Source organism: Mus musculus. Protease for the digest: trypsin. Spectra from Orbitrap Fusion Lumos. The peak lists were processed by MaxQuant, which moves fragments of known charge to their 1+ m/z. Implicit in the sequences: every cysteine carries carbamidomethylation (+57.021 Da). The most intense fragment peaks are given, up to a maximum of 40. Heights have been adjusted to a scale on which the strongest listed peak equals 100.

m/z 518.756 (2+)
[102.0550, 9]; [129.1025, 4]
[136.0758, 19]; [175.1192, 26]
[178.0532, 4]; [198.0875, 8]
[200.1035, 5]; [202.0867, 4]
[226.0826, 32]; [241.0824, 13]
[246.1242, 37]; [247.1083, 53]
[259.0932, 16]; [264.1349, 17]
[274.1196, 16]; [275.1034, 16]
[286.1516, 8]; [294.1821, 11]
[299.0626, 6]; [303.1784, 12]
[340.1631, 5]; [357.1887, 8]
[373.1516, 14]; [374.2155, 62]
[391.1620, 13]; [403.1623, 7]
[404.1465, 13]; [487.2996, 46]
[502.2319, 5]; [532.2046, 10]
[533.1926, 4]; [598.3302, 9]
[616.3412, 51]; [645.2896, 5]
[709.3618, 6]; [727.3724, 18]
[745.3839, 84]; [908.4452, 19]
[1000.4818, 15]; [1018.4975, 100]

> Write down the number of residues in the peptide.
It has 8 residues.

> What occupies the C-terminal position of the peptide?
R (arginine).

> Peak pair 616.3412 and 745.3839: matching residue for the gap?
That is a gap of 129.0427, so it matches glutamate (E) (residue mass 129.0426).

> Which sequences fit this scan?
QYEEIAQR
Confidence: 99%

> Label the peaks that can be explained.
* 102.0550 = immonium E
* 136.0758 = immonium Y
* 175.1192 = y1
* 200.1035 = internal AQ
* 241.0824 = internal EE-H2O
* 259.0932 = internal EE
* 264.1349 = a2
* 274.1196 = b2-H2O
* 275.1034 = b2-NH3
* 286.1516 = y2-NH3
* 303.1784 = y2
* 357.1887 = y3-NH3
* 374.2155 = y3
* 403.1623 = b3-H2O
* 404.1465 = b3-NH3
* 487.2996 = y4
* 532.2046 = b4-H2O
* 533.1926 = b4-NH3
* 598.3302 = y5-H2O
* 616.3412 = y5
* 645.2896 = b5-H2O
* 727.3724 = y6-H2O
* 745.3839 = y6
* 908.4452 = y7

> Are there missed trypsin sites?
No missed cleavages.

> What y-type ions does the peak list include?
y1, y2, y3, y4, y5, y6 and y7.